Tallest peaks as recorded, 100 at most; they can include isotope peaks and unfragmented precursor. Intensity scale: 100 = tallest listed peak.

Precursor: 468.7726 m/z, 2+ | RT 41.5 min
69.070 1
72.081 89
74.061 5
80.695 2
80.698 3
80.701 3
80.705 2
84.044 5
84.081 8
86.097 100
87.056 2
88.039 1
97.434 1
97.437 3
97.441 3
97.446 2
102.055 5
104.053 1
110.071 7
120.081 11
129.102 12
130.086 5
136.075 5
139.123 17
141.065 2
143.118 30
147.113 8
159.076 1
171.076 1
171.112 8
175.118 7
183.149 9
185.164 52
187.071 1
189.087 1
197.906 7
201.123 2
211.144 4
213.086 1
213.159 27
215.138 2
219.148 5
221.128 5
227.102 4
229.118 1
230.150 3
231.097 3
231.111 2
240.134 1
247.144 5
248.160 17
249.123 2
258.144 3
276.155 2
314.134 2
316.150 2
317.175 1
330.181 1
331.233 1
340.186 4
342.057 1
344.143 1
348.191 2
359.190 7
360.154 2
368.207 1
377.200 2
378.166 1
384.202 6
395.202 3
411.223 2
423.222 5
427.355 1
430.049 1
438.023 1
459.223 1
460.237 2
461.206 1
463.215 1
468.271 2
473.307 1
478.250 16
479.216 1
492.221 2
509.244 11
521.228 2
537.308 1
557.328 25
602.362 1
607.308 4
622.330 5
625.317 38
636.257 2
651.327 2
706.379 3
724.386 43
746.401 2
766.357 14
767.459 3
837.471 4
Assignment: VLVFTETK
Chance of being right: 99%
Modified residues: none
Elemental formula: C44H73N9O13
Matched intensity: 67%
Bonds covered: 7 of 7
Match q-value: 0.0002
Residues the ladder does not order: none
What each peak is: 72.081 imm. V | 74.061 imm. T | 84.044 imm. E-H2O | 84.081 imm. K-NH3 | 86.097 imm. L/I | 102.055 imm. E | 120.081 imm. F | 129.102 y1-H2O+ | 130.086 y1-NH3+ | 147.113 y1+ | 185.164 a2+ | 213.086 int. TE-H2O | 213.159 b2+ | 219.148 int. VF-CO | 221.128 int. FT-CO | 230.150 y2-H2O+ | 231.097 int. TE | 231.111 int. FT-H2O | 247.144 int. VF | 248.160 y2+ | 249.123 int. FT | 330.181 int. VFT-H2O | 348.191 int. VFT | 359.190 y3-H2O+ | 360.154 int. FTE-H2O | 377.200 y3+ | 378.166 int. FTE | 460.237 y4-H2O+ | 478.250 y4+ | 479.216 int. FTET | 607.308 y5-H2O+ | 625.317 y5+ | 706.379 y6-H2O+ | 724.386 y6+ | 837.471 y7+

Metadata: The analysed material came from Schistosoma mansoni. Sample details: material: esophageal fragment of adult worm; time: adult, 45 days after mouse infection. Cleavage enzyme: trypsin. Spectra were acquired on Q Exactive HF.